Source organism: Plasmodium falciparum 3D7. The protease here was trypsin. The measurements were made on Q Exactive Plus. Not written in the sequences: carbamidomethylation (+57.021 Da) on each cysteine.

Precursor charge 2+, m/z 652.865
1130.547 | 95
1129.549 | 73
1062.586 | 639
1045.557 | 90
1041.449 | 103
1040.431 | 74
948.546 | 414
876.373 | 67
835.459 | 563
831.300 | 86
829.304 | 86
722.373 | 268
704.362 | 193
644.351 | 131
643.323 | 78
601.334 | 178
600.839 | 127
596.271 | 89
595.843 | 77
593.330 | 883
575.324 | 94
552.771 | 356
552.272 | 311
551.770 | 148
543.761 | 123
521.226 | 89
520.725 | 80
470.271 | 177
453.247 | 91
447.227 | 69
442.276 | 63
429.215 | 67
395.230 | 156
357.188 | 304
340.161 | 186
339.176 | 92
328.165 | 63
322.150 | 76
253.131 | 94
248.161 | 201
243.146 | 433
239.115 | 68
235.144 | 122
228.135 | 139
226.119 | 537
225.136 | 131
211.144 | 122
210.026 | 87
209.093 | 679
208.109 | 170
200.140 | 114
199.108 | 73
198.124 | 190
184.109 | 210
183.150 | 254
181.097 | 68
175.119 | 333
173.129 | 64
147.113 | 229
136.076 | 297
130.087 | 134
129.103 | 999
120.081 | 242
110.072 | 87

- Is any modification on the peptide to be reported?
  Nope.

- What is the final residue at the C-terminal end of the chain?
  Lysine (K).

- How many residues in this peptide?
  It contains 11 residues.

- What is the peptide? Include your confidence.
  NKNIIEPTFTK - 0.99

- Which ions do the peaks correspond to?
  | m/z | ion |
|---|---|
| 120.081 | immonium F |
| 129.103 | y1-H2O |
| 130.087 | y1-NH3 |
| 147.113 | y1 |
| 181.097 | internal-PT-H2O |
| 199.108 | internal-PT |
| 200.140 | internal-NI-CO |
| 225.136 | b2-H2O |
| 226.119 | b2-NH3 |
| 228.135 | internal-NI |
| 243.146 | b2 |
| 248.161 | y2 |
| 339.176 | b3-H2O |
| 340.161 | b3-NH3 |
| 357.188 | b3 |
| 395.230 | y3 |
| 442.276 | a4 |
| 447.227 | internal-PTFT |
| 453.247 | b4-NH3 |
| 470.271 | b4 |
| 575.324 | y5-H2O |
| 593.330 | y5 |
| 595.843 | y10++ |
| 644.351 | parent-NH3++ |
| 704.362 | y6-H2O |
| 722.373 | y6 |
| 835.459 | y7 |
| 948.546 | y8 |
| 1045.557 | y9-NH3 |
| 1062.586 | y9 |

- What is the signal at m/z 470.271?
  m/z 470.271 is identified as b4, representing the first 4 residues (NKNI), charge 1+.

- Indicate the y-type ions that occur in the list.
  y1, y2, y3, y5, y6, y7, y8, y9 and y10.

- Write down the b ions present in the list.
  b2, b3 and b4.